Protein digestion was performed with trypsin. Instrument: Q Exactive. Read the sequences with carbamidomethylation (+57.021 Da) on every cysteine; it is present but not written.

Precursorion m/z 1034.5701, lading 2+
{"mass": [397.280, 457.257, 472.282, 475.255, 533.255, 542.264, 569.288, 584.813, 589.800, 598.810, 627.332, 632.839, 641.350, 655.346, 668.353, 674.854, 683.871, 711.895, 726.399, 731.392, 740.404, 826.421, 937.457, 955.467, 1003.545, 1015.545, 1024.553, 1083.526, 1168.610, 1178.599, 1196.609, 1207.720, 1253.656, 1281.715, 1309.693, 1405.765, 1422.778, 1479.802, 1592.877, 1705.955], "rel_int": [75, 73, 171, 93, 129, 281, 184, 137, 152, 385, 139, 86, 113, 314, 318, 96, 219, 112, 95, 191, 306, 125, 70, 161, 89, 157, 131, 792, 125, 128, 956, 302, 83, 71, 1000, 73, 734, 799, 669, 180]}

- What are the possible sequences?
  #1 LGHNFVGTEQILLGLIGEGT: 0.90

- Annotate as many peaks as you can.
  569.29 -> b5+ | 668.35 -> b6+ | 826.42 -> b8+ | 955.47 -> b9+ | 1083.53 -> b10+ | 542.26 -> b10++ | 1196.61 -> b11+ | 598.81 -> b11++ | 1309.69 -> b12+ | 655.35 -> b12++ | 1422.78 -> b13+ | 711.90 -> b13++ | 1479.80 -> b14+ | 740.40 -> b14++ | 1592.88 -> b15+ | 1705.96 -> b16+ | 937.46 -> b9-H2O+ | 533.26 -> b10-H2O++ | 1178.60 -> b11-H2O+ | 589.80 -> b11-H2O++ | 1405.77 -> b13-NH3+ | 731.39 -> b14-H2O++ | 1168.61 -> a11+ | 397.28 -> internal ILLG

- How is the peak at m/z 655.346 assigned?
  m/z: 655.346 | Ion: b12++ | Description: the first 12 residues (LGHNFVGTEQIL), charge 2+

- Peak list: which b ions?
  b5, b6, b8, b9, b10, b11, b12, b13, b14, b15 and b16.